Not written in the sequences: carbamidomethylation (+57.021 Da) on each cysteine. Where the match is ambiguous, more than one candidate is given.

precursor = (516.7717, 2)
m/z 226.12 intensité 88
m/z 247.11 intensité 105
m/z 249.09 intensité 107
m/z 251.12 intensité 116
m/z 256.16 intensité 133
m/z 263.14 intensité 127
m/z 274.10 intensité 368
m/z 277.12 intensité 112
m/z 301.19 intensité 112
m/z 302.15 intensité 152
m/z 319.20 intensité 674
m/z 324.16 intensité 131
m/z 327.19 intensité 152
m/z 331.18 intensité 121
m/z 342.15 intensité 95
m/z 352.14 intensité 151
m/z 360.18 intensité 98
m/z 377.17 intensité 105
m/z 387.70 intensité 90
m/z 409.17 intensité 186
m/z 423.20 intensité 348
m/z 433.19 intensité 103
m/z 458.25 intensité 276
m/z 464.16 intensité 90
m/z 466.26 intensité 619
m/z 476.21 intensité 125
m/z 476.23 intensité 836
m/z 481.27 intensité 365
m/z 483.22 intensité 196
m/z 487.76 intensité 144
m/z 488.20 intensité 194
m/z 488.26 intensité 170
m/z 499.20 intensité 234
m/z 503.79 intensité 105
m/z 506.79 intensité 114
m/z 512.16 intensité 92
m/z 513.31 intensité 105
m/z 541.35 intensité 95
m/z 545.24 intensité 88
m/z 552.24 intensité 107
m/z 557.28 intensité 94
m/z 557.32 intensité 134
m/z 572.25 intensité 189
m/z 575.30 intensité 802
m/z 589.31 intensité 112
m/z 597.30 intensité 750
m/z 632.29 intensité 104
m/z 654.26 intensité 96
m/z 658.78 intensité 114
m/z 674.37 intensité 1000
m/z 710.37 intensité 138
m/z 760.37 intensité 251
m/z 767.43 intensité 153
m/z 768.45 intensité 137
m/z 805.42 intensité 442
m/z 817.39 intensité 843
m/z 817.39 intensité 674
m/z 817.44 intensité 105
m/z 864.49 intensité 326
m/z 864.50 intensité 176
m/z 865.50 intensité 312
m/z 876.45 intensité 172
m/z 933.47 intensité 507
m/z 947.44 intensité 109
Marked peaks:
377.17 y3+
476.23 y4+
575.30 y5+
674.37 y6+
805.42 y7+
876.45 y8+
933.47 y9+
458.25 b5+
557.32 b6+
Best hit: VGAMVVVDDK
Estimated probability: 0.99
Calculated mass: 1031.5321 Da; Precursor mass error: -3.2 ppm; Matched intensity: 28%; Backbone bonds with an ion: 7 of 9; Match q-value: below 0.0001; Organism: Caulobacter vibrioides; Precursor neutral mass: 1031.529 Da; Residues the ladder does not order: D8-K10
Probably co-isolated: SEGYMFTAK/2 at m/z 517.23, with y3+ 319.20, y4+ 466.26, y6+ 760.37, y7+ 817.39

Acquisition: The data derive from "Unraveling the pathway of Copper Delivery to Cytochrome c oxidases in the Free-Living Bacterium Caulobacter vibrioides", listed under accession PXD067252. The analysed material came from Caulobacter vibrioides NA1000. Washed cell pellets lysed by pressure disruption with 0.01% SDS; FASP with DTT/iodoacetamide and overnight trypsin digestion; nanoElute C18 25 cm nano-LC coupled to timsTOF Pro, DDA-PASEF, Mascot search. Enzyme: trypsin. MS/MS acquired on timsTOF Pro.